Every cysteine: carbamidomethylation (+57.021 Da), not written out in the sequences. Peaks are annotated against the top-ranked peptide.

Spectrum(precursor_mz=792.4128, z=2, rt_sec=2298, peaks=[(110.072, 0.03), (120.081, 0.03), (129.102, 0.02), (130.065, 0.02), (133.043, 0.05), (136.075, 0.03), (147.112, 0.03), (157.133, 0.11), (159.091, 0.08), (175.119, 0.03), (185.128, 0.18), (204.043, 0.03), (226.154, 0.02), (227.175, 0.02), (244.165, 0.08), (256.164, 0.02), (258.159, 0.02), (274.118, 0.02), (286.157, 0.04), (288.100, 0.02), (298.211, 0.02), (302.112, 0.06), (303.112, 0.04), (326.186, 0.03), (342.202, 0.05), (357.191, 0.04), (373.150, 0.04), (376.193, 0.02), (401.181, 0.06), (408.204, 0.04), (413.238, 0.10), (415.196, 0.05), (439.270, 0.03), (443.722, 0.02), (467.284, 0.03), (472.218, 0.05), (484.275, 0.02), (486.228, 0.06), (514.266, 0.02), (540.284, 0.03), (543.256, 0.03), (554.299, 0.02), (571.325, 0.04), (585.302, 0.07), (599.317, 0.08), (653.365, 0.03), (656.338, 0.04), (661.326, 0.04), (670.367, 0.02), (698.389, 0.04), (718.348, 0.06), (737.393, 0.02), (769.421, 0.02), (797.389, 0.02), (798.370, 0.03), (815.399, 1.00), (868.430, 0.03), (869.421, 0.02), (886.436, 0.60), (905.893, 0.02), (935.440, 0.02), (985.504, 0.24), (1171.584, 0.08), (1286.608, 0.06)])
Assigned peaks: 175.119: y1 +R; 376.193: y4 +GSG; 661.326: y7 +PST; 718.348: y8 +G; 815.399: y9 +P; 408.204: y9 2+; 886.436: y10 +A; 443.722: y10 2+; 985.504: y11 +V; 1171.584: y12 +W; 1286.608: y13 +D; 185.128: b2 +AL; 298.211: b3 +L; 413.238: b4 +D; 599.317: b5 +W; 698.389: b6 +V; 769.421: b7 +A; 797.389: y9-H2O; 798.370: y9-NH3; 868.430: y10-H2O; 157.133: a2; 571.325: a5; 227.175: internal LL; 258.159: internal WV-CO; 274.118: internal DW-CO; 286.157: internal WV; 302.112: internal DW; 342.202: internal LLD; 357.191: internal WVA; 401.181: internal DWV; 415.196: internal LDW; 472.218: internal DWVA; 514.266: internal LDWV; 159.091: imm. W
Best candidate: ALLDWVAPGPSTGSGR (99%)
Mods: none; Error: +0.4 ppm; Intensity explained: 78%; Bonds covered: 10 of 15; Species: Homo sapiens; Neutral mass: 1582.811 Da

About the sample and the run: In terms of species, the sample is from Homo sapiens. Conditions of this sample: material: urine; clinical group: healthy; extract: protein fraction (ultrafiltration retentate, digested); fraction: fraction 3-5; method: LC-MS/MS, Q Exactive. MS/MS fragmentation: HCD.